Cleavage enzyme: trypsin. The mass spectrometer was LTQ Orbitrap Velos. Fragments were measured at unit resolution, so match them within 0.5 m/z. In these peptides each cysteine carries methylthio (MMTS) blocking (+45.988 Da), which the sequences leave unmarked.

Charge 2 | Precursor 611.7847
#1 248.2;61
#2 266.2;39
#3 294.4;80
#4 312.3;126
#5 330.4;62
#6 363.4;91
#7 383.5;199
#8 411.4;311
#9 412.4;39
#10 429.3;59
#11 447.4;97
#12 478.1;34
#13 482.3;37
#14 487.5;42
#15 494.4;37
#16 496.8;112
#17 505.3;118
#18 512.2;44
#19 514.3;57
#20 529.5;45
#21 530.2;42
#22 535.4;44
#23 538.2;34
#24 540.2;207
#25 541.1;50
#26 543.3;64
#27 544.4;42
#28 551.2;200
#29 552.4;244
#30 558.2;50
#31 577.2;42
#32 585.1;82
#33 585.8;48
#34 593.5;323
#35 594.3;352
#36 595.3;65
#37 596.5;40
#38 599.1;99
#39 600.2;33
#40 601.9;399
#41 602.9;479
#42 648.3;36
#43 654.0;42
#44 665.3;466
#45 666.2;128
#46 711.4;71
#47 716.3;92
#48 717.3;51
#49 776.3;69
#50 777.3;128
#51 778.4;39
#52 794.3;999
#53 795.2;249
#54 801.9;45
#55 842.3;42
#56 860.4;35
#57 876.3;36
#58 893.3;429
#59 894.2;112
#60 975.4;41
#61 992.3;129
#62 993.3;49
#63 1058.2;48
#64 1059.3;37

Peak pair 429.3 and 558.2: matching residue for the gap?
It works out to 128.9, which fits glutamate (E) (residue mass 129.0).

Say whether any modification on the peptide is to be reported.
Modifications to report: none.

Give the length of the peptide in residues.
Number of residues: 11.

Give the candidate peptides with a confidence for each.
ETVVENGMDTK [99%]

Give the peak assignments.
248.2 (y2+); 429.3 (b4+); 447.4 (y8++); 496.8 (y9++); 530.2 (a5+); 540.2 (b5-H2O+); 541.1 (b5-H2O+ 13C); 551.2 (y5+); 558.2 (b5+); 602.9 (precursor-H2O++); 648.3 (y6-NH3+); 665.3 (y6+); 666.2 (y6+ 13C); 776.3 (y7-H2O+); 777.3 (y7-NH3+); 778.4 (y7-NH3+ 13C); 794.3 (y7+); 795.2 (y7+ 13C); 842.3 (b8-H2O+); 860.4 (b8+); 876.3 (y8-NH3+); 893.3 (y8+); 894.2 (y8+ 13C); 992.3 (y9+); 993.3 (y9+ 13C)

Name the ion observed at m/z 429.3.
Peak at m/z 429.3, assigned b4+: the first 4 residues (ETVV), charge 1+.

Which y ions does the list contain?
y2, y5, y6, y7, y8 and y9.